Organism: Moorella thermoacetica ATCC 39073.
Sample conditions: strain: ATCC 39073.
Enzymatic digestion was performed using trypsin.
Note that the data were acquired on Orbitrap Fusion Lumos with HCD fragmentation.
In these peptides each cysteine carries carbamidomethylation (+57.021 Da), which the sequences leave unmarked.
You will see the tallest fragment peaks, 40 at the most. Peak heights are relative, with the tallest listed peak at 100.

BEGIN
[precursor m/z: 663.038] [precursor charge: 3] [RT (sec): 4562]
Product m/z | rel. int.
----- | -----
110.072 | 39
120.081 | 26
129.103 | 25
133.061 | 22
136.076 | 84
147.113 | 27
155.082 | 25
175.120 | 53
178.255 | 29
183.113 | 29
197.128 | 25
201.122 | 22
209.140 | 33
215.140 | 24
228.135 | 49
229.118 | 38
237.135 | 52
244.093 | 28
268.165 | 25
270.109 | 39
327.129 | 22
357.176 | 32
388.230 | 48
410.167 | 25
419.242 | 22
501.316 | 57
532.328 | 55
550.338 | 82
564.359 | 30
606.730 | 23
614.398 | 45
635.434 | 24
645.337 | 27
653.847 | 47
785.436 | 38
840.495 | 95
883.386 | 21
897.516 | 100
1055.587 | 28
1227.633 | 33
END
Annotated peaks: 897.52 y9 | 840.50 y8 | 550.34 b5 | 501.32 y5 | 532.33 b5-18 | 175.12 y1 | 237.14 b2 | 388.23 y4 | 653.85 y14-18(2+) | 614.40 y6 | 110.07 imm H | 270.11 internal PGD | 1227.63 y13 | 209.14 a2 | 183.11 internal VT-18 | 1055.59 y11 | 155.08 internal PG | 197.13 internal TL-18 | 268.17 internal IPG | 215.14 internal TL | 327.13 internal PGDG | 419.24 b4-18 | 201.12 internal VT
Candidates, best first:
  HVVTLIPGDGTGPELIAAAR (almost certain, 99%)
Formula: C88H147N25O27 | Calculated monoisotopic mass: 1986.0898 Da | Share of listed intensity explained: 65% | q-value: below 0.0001 | Precursor neutral mass: 1986.092 Da | Stretches of unproven order: H1-V2, V3-L5, I6-P7, G8-D9, G10-T11, P13-E14